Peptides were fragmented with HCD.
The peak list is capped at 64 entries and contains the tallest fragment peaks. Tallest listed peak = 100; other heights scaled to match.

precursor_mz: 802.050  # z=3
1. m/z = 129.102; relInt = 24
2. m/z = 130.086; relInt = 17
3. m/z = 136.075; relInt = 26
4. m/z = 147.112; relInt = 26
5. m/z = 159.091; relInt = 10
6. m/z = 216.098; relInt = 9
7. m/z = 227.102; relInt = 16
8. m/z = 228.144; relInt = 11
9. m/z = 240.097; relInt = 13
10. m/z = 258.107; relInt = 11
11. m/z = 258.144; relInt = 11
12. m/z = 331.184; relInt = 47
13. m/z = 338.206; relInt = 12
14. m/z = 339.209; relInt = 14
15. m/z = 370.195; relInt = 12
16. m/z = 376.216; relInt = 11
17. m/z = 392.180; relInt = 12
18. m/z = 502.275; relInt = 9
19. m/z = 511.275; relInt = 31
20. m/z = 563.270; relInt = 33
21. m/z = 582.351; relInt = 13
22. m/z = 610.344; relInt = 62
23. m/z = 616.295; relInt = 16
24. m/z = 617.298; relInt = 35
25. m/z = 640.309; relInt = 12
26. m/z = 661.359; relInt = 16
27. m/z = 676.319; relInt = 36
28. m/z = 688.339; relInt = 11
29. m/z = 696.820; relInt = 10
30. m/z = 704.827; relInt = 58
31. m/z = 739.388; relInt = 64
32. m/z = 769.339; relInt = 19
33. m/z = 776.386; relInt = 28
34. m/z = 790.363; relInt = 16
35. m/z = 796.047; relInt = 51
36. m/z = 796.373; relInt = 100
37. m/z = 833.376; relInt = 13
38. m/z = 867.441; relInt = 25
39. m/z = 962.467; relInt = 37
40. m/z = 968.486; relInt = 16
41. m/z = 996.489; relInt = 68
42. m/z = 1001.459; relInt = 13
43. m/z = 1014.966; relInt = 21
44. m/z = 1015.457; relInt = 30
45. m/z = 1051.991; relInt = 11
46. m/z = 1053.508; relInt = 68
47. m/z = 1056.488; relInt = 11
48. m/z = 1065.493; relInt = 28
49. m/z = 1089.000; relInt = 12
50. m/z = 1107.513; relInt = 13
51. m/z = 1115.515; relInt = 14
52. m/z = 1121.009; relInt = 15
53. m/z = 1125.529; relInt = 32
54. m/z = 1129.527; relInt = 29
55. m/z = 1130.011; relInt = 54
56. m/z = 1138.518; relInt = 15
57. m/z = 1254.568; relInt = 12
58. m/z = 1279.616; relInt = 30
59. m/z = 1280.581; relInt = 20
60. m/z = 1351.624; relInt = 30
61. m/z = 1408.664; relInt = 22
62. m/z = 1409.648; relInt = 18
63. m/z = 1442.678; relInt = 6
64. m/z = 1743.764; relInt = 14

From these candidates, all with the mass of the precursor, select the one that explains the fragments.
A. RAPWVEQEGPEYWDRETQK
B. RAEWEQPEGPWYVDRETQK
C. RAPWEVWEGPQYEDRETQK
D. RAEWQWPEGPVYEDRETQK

A, peptide RAPWVEQEGPEYWDRETQK.

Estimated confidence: high, 99%
Peak annotations:
- p-NH3³⁺, 796.373
- b8, 996.489
- b9, 1053.508
- b6, 739.388
- b5, 610.344
- y11²⁺, 704.827
- p-H2O³⁺, 796.047
- y5²⁺, 331.184
- y7, 962.467
- y10²⁺, 676.319
- y8²⁺, 563.270
- y8, 1125.529
- b4, 511.275
- y10, 1351.624
- b11, 1279.616
- b18²⁺, 1129.527
- y6, 776.386
- b17²⁺, 1065.493
- y1, 147.112
- imm Y, 136.075
- b7, 867.441
- y1-H2O, 129.102
- y11, 1408.664
- b16²⁺, 1014.966
- y12²⁺, 769.339
- y1-NH3, 130.086
- a8, 968.486
- int(PE), 227.102
- y5, 661.359
- b18-NH3²⁺, 1121.009
- b14, 1743.764
- y18-H2O²⁺, 1115.515
- a5, 582.351
- int(EQ-H2O), 240.097
- y13²⁺, 833.376
- y8-H2O, 1107.513
- y17²⁺, 1089.000
- b11²⁺, 640.309
- y9, 1254.568
- b6²⁺, 370.195
- int(EQ), 258.107
- y2-NH3, 258.144
- y3, 376.216
- b2, 228.144
- b17-H2O²⁺, 1056.488
- imm W, 159.091
- b12, 1442.678